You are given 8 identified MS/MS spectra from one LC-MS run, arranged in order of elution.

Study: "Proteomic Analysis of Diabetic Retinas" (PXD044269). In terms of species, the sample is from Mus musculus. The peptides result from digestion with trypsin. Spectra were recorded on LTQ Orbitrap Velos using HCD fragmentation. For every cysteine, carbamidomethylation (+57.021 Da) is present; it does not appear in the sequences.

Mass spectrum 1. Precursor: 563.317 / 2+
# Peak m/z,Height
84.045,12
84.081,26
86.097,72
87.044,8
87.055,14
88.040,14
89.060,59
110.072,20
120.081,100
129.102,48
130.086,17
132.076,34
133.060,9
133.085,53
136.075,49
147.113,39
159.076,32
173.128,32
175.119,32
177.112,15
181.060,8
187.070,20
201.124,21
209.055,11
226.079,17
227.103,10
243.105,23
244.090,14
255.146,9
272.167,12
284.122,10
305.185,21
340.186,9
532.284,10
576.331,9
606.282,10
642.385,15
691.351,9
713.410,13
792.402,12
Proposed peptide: NQGLAGPELVK
ID confidence: 90%
Modified residues: none | Molecular formula: C49H84N14O16 | Explained intensity: 33% | Bonds covered: 4 of 10 | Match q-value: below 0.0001 | Organism: Mus musculus
Peak annotations:
- 84.045: E-H2O immonium
- 84.081: K-NH3 immonium
- 86.097: L/I immonium
- 87.055: a1
- 129.102: y1-H2O
- 130.086: y1-NH3
- 147.113: y1
- 226.079: b2-NH3
- 243.105: b2
- 284.122: int(GPE)
- 340.186: int(PEL)
- 642.385: y6
- 713.410: y7

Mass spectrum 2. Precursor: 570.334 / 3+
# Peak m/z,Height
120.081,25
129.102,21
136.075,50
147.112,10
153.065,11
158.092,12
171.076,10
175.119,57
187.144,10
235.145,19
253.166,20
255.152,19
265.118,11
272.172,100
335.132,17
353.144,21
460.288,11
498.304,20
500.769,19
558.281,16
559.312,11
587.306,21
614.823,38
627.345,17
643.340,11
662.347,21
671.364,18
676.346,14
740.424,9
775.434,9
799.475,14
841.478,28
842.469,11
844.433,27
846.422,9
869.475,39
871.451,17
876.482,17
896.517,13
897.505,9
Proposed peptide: AIHQHLLPPVQQSLK
ID confidence: 90%
Modified residues: none | Molecular formula: C78H129N23O20 | Explained intensity: 11% | Bonds covered: 4 of 14 | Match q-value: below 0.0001 | Organism: Mus musculus
Peak annotations:
- 129.102: y1-H2O
- 147.112: y1
- 559.312: a5
- 587.306: b5
- 799.475: y7
- 896.517: y8
Probably mixed in: IRIDELEPR, 2+, precursor 570.82. Ions: y1 175.119, y2 272.172, b4 498.304, b5 627.345, y5 643.340, b7 869.475, y7 871.451

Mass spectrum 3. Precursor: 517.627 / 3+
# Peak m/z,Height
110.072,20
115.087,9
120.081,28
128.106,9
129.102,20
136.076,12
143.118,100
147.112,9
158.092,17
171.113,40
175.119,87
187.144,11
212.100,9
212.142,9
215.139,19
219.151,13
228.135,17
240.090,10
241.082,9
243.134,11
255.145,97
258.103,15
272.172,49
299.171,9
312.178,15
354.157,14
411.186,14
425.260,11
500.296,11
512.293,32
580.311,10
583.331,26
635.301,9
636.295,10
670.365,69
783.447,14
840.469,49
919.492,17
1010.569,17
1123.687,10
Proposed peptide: AVQELGLGLSASLHR
ID confidence: 99%
Modified residues: none | Molecular formula: C67H115N21O21 | Explained intensity: 60% | Bonds covered: 11 of 14 | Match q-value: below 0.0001 | Organism: Mus musculus
Peak annotations:
- 110.072: H immonium
- 143.118: a2
- 158.092: y1-NH3
- 171.113: b2
- 175.119: y1
- 215.139: int(EL-CO)
- 228.135: int(VQ)
- 243.134: int(EL)
- 299.171: b3
- 312.178: y2
- 411.186: b4-NH3
- 425.260: y3
- 512.293: y4
- 580.311: b6-H2O
- 583.331: y5
- 670.365: y6
- 783.447: y7
- 840.469: y8
- 1010.569: y10

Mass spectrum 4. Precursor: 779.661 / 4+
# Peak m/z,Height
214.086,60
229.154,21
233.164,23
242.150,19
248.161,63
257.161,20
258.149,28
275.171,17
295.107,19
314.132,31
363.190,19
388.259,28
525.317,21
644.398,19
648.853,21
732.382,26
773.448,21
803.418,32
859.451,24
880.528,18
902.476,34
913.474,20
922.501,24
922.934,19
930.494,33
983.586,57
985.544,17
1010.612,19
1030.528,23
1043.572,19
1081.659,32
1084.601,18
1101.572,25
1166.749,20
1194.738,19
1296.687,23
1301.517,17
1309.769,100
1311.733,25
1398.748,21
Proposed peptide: SKVQSLTDALTQSSASLSSTQDKNLHLQK
ID confidence: 90%
Modified residues: none | Molecular formula: C130H223N39O49 | Explained intensity: 23% | Bonds covered: 8 of 28 | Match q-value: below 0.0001 | Organism: Mus musculus
Peak annotations:
- 257.161: y2-H2O
- 258.149: y2-NH3
- 275.171: y2
- 388.259: y3
- 525.317: y4
- 859.451: b8
- 880.528: y7
- 913.474: b9-NH3
- 930.494: b9
- 1043.572: b10
- 1398.748: y12

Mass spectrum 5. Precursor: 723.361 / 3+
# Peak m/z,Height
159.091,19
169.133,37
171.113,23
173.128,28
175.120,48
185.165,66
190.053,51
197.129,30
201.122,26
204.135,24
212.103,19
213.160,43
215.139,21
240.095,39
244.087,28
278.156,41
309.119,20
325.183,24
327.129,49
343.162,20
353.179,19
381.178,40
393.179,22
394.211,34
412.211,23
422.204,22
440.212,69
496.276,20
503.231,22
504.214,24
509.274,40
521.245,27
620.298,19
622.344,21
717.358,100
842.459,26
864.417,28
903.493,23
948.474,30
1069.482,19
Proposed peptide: (-17.03)-QQSIKPGPELGGEFPVQDMK
ID confidence: 99%
Modified residues: cyclisation to pyroglutamate on the N-terminus | Molecular formula: C96H150N24O31S | Explained intensity: 61% | Bonds covered: 10 of 19 | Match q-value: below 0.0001 | Organism: Mus musculus
Peak annotations:
- 169.133: int(PV-CO)
- 171.113: int(LG)
- 173.128: int(SI-CO)
- 197.129: int(PV)
- 201.122: int(SI)
- 212.103: a2
- 240.095: b2
- 278.156: y2
- 309.119: b3-H2O
- 325.183: int(PVQ)
- 327.129: b3
- 343.162: int(VQD)
- 353.179: b7-NH3^2+
- 381.178: int(PGPE)
- 393.179: y3
- 422.204: b4-H2O
- 440.212: b4
- 503.231: y4-H2O
- 504.214: y4-NH3
- 521.245: y4
- 620.298: y5
- 717.358: y6
- 864.417: y7
- 948.474: b9

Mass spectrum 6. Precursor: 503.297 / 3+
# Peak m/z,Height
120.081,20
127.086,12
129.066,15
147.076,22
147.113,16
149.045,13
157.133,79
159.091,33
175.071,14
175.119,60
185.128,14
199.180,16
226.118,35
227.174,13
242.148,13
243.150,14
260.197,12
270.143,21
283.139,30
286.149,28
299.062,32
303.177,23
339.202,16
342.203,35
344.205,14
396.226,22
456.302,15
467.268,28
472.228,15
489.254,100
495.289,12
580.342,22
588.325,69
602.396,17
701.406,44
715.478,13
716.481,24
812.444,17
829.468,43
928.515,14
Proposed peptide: AIGPQLVQLVWQR
ID confidence: 99%
Modified residues: none | Molecular formula: C70H114N20O17 | Explained intensity: 65% | Bonds covered: 11 of 12 | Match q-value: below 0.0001 | Organism: Mus musculus
Peak annotations:
- 157.133: a2
- 159.091: W immonium
- 175.119: y1
- 185.128: b2
- 226.118: int(PQ)
- 242.148: b3
- 283.139: int(GPQ)
- 286.149: y2-NH3
- 303.177: y2
- 339.202: b4
- 396.226: int(IGPQ)
- 467.268: b5
- 472.228: y3-NH3
- 489.254: y3
- 580.342: b6
- 588.325: y4
- 701.406: y5
- 812.444: y6-NH3
- 829.468: y6

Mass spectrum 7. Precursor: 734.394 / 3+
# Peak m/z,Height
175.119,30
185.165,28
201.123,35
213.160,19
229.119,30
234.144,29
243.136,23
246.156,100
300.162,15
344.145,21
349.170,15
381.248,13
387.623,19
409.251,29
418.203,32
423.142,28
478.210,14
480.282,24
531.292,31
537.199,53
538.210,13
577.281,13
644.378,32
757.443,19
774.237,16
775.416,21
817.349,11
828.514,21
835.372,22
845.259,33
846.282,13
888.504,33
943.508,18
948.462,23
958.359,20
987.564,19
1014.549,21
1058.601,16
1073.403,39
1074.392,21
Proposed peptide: VLSTSTDLEAAVADALLLGDAR
ID confidence: 90%
Modified residues: none | Molecular formula: C94H161N25O35 | Explained intensity: 33% | Bonds covered: 9 of 21 | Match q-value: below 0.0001
Peak annotations:
- 175.119: y1
- 185.165: a2
- 213.160: b2
- 246.156: y2
- 418.203: y4
- 531.292: y5
- 644.378: y6
- 757.443: y7
- 943.508: y9
- 1014.549: y10

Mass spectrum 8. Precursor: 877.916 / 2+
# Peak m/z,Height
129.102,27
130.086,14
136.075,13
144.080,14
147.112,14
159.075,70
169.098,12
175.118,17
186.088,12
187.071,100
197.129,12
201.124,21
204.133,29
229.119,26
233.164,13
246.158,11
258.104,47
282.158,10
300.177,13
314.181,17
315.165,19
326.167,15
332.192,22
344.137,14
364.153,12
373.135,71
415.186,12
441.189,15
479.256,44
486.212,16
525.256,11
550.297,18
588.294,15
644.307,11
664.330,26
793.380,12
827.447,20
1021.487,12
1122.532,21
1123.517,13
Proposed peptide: DAADLFTDLENAFQGK
ID confidence: 99%
Modified residues: none | Molecular formula: C77H115N19O28 | Explained intensity: 72% | Bonds covered: 13 of 15 | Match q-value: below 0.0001
Peak annotations:
- 129.102: y1-H2O
- 130.086: y1-NH3
- 147.112: y1
- 159.075: a2
- 186.088: int(NA)
- 187.071: b2
- 201.124: int(DL-CO)
- 204.133: y2
- 229.119: int(DL)
- 258.104: b3
- 314.181: y3-H2O
- 315.165: y3-NH3
- 332.192: y3
- 373.135: b4
- 479.256: y4
- 486.212: b5
- 550.297: y5
- 664.330: y6
- 793.380: y7
- 1021.487: y9
- 1122.532: y10